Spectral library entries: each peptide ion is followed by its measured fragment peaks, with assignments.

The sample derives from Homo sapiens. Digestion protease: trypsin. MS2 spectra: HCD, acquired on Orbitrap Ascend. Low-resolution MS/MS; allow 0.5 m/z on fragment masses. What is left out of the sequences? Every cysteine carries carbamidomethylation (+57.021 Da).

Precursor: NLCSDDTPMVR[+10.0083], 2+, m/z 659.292
129.1 72
130.1 46
133.0 138
141.1 38
147.1 49
155.2 61
183.1 94
185.1 76 y1
199.1 108
200.1 545 a2
201.0 66
204.1 250
205.0 99
212.0 41
227.1 375
228.1 277
229.1 52
233.1 181
246.0 44
248.1 53
257.1 38
261.1 43
274.1 52
284.2 58 y2
285.0 57
301.1 70
302.2 37
319.2 593
320.1 381
329.2 52
340.1 172
341.1 171
358.1 42
359.1 55
376.3 38
383.1 39
388.2 136 b3
400.2 39
414.2 107
415.3 223 y3
421.2 47
432.2 379
433.2 755
434.3 51
438.2 65
455.2 367
456.2 999
457.1 43
484.2 48
485.2 64
489.3 41
491.2 39
494.3 70 y4-H2O
504.8 39
512.3 381 y4
513.2 190
521.9 40
530.4 54
531.3 182
536.8 67
543.3 49
544.3 80
545.6 51
548.3 38
549.3 37
552.6 45
553.3 59
562.2 167
572.3 73 b5-H2O
593.2 37
595.4 37 y5-H2O
602.7 57
607.3 70
613.4 411 y5
614.3 44 y5 M+1
620.4 42
623.4 190
641.4 849
642.4 71
650.4 48
667.3 66
728.4 183 y6
827.5 103
843.4 220 y7
912.5 85 y8-H2O
913.6 40 y8-H2O M+1
914.5 49
915.5 44
930.5 575 y8
942.4 92
1033.5 116
1039.4 39
1057.5 331
1072.4 47 y9-H2O
1073.4 38
1090.5 701 y9
1091.5 47 y9 M+1
1180.7 44
1204.5 103
1213.6 156
Conf.: 99%

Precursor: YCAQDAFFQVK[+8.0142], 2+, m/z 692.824
133.0 65
136.1 946
137.1 136
155.2 101 y1
181.1 707
182.0 32
183.1 30
187.0 44
199.2 37
200.1 65
204.1 118
207.1 142
218.0 34
232.1 87
233.0 280
234.0 36
244.0 38
251.1 32
252.1 29
254.1 133 y2
276.1 217
289.1 32
295.1 38
296.1 155 a2
297.1 28
304.2 200
307.0 186
315.1 103
324.1 409 b2
334.1 98
360.1 71
364.2 106 y3-H2O
365.2 142 y3-NH3
369.1 42
375.1 53
382.2 165 y3
386.2 71
395.1 118 b3
412.1 48
417.2 58
423.2 116
445.2 74
458.1 33
462.2 65
472.3 29
475.2 47
481.1 52
486.7 60
488.2 32
494.3 83
498.2 41
505.1 35 b4-H2O
512.4 30
522.4 28
523.3 46 b4
528.3 33
529.4 385 y4
533.3 77
542.0 35
546.2 41
564.1 29
587.4 35
592.3 64
593.5 72
602.5 68
609.3 96
611.3 51 y10++
635.4 30
638.2 28 b5
644.3 32
656.1 29
664.4 35
676.4 328 y5
680.3 81
681.2 33
683.8 31
697.4 33
708.4 42
709.3 29 b6
720.2 40
747.4 340 y6
780.5 48
808.4 78
819.4 37
824.5 32
856.3 52 b7
862.5 562 y7
863.3 29 y7 M+1
876.1 36
907.4 65
925.3 33
972.5 43 y8-H2O
973.6 221 y8-NH3
990.5 302 y8
1026.5 40
1044.5 78 y9-NH3
1061.6 999 y9
1062.4 63 y9 M+1
1204.4 37
1221.6 93 y10
Conf.: 99%

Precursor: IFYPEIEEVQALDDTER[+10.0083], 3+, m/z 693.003
173.0 255
185.1 325 y1
187.1 246
199.2 164
200.2 189
201.0 249
227.1 189
228.0 310
233.2 241 a2
242.2 208
243.1 393
251.1 242
299.1 214
311.2 277
328.2 456
340.2 173
356.3 203
372.1 166
379.2 167
411.2 222
412.2 413
415.3 299 y3
424.2 207 b3
440.2 395
441.2 269
469.2 311
470.3 189
497.2 248
502.2 191
510.2 324
511.2 197
528.4 235
530.3 368 y4
539.4 222
546.4 173
549.1 170
567.4 200
571.2 199
593.3 534 y10++
594.4 274
598.3 243
603.3 187
610.4 227
611.4 405
612.3 205
613.3 195
643.3 184
645.3 595 y5
649.3 175
650.4 276 b5
663.5 203
668.5 315
669.5 171
678.4 289
680.4 171
683.6 300
684.5 185
697.4 179
706.4 616
707.3 217
708.6 181
711.4 169
724.4 396
732.5 193
733.4 206
739.5 174
752.5 497
758.4 655 y6
769.5 399
779.5 165
793.6 245
809.1 166
813.5 257
822.5 177
823.5 276
828.6 163
829.5 535 y7
843.7 179
845.5 212
846.4 351
847.5 185
848.4 166
852.7 999
853.6 339
872.5 374
892.5 197 b7
909.1 606 y15++
909.9 211
916.5 704
940.4 466
941.5 181
944.6 182
945.5 260
957.5 474 y8
964.6 328
1021.5 249 b8
1029.6 829
1041.5 184
1056.6 169 y9
1097.6 249
Conf.: 99%